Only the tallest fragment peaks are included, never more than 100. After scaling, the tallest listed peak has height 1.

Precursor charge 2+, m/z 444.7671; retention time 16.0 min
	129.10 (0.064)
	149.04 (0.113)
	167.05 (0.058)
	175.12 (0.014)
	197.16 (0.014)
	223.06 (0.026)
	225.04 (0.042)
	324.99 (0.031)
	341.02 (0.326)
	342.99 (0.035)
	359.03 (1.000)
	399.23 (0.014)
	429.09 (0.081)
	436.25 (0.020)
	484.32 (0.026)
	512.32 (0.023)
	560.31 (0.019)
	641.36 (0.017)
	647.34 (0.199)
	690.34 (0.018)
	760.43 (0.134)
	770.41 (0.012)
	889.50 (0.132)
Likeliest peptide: KLSSIGQR
Probability: 95%
Close rivals: none close
Modifications: none; Formula: C37H69N13O12; Calculated monoisotopic mass: 887.5189 Da; Precursor error: +0.9 ppm; Backbone bonds with an ion: 4 of 7; Source protein: Small ribosomal subunit protein eS19A (RpS19a, P39018); Location: 122-129; Order taken from the database: S4-Q7
Ions assigned: 175.12 -> y1, 399.23 -> b4-17, 436.25 -> parent-17^2+, 560.31 -> y5, 647.34 -> y6, 760.43 -> y7

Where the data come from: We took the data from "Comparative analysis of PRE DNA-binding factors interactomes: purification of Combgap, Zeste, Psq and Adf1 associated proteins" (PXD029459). Species: Drosophila melanogaster. Affinity purification coupled to mass spectrometry was used to identify proteins associated with four Polycomb Response Element DNA-binding factors (Combgap, Psq, Zeste and Adf1) in Drosophila. Nuclear extracts from S2 cells were immunoprecipitated with polyclonal antibodies against each factor or with non-immune rabbit IgG as a control, each in triplicate. Sample details: strain: S2 cells; material: nuclear extract; extract: immunoprecipitation eluate. The proteins underwent trypsin digestion. Instrument = Orbitrap Fusion Lumos.